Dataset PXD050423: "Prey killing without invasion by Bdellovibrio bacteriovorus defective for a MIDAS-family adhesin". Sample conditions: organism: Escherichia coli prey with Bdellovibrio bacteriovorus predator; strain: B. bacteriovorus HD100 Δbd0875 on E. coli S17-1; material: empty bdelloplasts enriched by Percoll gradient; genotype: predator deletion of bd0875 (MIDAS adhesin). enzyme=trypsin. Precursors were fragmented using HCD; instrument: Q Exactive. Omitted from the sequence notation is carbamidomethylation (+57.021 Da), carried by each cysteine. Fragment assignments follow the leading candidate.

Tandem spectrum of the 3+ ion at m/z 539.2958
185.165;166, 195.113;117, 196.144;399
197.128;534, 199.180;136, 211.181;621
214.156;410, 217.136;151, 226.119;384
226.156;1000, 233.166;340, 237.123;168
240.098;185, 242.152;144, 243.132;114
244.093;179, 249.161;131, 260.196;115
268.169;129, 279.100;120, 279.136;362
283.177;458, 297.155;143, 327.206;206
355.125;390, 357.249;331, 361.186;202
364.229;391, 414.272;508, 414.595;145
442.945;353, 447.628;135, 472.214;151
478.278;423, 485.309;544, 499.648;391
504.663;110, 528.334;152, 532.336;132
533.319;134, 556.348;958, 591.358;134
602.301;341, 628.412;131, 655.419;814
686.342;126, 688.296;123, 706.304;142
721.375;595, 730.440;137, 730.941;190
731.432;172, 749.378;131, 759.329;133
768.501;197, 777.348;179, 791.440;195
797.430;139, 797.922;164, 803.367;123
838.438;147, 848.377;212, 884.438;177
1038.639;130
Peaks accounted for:
226.119: internal PAG
237.123: a2
242.152: internal VAA
260.196: y2
283.177: internal GPK
297.155: internal PAGA
357.249: y3
414.272: y4
485.309: y5
556.348: y6
655.419: y7
688.296: b7-H2O
706.304: b7
759.329: b8-H2O
768.501: y8
777.348: b8
848.377: b9
1038.639: y12
Best hit: YTDTPAGAALVAAGPKL
Chance of being right: 0.99
Modified residues: none
Mass error: +2.4 ppm
Share of listed intensity explained: 33%
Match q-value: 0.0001